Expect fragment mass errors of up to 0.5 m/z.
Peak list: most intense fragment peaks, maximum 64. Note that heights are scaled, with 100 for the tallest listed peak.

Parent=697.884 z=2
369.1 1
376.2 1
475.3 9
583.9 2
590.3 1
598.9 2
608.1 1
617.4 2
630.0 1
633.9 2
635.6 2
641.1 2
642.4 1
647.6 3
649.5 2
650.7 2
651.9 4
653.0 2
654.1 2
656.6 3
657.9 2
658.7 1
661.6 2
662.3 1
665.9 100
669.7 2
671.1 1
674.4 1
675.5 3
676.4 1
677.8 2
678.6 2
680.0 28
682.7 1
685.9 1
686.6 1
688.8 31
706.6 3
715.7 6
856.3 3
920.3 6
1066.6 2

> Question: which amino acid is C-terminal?
The residue is lysine (K).

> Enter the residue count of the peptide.
Length: 8 residues.

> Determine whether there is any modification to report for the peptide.
Yes: a TMT 6/10/11-plex tag on the N-terminus, oxidation on M5 and a TMT 6/10/11-plex tag on K8.

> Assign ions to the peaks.
* 475.3 = y2
* 1066.6 = y7
* 920.3 = b6
* 688.8 = precursor-H2O(2+)

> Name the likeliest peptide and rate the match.
[TMT6plex]-VAEEM[Oxidation]DVK[TMT6plex] (high)